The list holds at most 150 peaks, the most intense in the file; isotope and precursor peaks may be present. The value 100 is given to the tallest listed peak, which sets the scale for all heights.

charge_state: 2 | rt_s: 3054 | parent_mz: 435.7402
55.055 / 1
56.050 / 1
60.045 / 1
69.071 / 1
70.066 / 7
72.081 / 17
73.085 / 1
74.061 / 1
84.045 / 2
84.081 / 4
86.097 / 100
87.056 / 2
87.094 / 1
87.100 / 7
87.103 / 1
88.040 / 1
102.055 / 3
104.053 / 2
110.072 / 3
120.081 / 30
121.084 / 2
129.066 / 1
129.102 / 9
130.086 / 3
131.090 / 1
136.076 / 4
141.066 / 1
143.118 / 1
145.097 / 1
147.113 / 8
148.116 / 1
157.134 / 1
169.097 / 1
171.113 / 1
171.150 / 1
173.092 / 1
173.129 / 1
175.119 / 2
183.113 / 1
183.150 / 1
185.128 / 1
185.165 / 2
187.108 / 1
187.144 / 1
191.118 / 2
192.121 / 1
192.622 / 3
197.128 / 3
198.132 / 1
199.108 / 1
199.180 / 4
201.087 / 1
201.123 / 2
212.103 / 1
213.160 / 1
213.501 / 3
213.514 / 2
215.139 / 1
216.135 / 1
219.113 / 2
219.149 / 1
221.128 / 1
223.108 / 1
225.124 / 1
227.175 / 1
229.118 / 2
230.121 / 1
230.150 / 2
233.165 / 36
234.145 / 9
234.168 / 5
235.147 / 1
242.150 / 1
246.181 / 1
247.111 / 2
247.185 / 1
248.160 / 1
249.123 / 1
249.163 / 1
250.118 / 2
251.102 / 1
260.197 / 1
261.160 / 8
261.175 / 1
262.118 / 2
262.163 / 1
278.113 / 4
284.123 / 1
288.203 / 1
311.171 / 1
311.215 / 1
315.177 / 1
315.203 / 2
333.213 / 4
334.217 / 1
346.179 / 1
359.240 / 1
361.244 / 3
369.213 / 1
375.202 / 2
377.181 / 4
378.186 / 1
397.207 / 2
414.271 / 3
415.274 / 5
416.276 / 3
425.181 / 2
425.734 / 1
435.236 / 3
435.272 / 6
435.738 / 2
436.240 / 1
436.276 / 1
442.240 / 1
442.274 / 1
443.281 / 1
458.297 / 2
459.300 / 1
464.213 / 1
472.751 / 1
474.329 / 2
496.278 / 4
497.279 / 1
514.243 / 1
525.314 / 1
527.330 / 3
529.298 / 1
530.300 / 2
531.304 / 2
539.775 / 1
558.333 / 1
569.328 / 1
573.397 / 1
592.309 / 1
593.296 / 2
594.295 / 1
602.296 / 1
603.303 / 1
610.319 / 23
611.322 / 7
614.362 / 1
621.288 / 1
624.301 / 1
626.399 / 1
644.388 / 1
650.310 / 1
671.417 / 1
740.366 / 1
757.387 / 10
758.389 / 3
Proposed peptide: LFNYVSK (0.99)
Chemical formula: C42H63N9O11; Precursor error: +1.3 ppm; Backbone bonds with an ion: 6 of 6; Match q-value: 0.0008; From protein: alpha,alpha-trehalose-phosphate synthase (UDP-forming) (CNAG_05292, J9VJZ1); Protein positions: 582-588; Protein's organism: Cryptococcus neoformans; Measured neutral mass: 869.466 Da
Assigned peaks:
147.11 → y1
234.15 → y2
333.21 → y3
496.28 → y4
610.32 → y5
757.39 → y6
261.16 → b2
375.20 → b3
129.10 → y1-H2O
130.09 → y1-NH3
216.14 → y2-H2O
315.20 → y3-H2O
592.31 → y5-H2O
593.30 → y5-NH3
740.37 → y6-NH3
233.17 → a2
435.74 → prec++
169.10 → VS-H2O internal
187.11 → VS internal
250.12 → NY-CO internal
262.12 → FN internal
278.11 → NY internal
377.18 → NYV internal
425.18 → FNY internal
464.21 → NYVS internal
60.05 → imm. S
72.08 → imm. V
84.08 → imm. K-NH3
86.10 → imm. L/I
87.06 → imm. N
120.08 → imm. F
136.08 → imm. Y
73.09 → imm. V isotope
87.10 → imm. L/I isotope
121.08 → imm. F isotope
131.09 → y1-NH3 isotope
148.12 → y1 isotope
234.17 → a2 isotope
235.15 → y2 isotope
262.16 → b2 isotope
334.22 → y3 isotope
378.19 → NYV internal isotope
436.24 → prec++ isotope
497.28 → y4 isotope
594.30 → y5-NH3 isotope
611.32 → y5 isotope
758.39 → y6 isotope

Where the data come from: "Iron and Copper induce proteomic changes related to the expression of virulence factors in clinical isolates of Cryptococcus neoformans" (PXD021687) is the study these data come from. Organism: Cryptococcus neoformans VNI. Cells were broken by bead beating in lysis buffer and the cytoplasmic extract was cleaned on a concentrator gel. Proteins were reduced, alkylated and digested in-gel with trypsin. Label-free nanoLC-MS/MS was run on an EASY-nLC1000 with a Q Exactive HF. Experimental condition: strain: clinical isolate 2807 (VNI); material: cytoplasmic protein extract of yeast cells; medium: minimal medium. The proteins had been digested by trypsin. Measured on Q Exactive HF.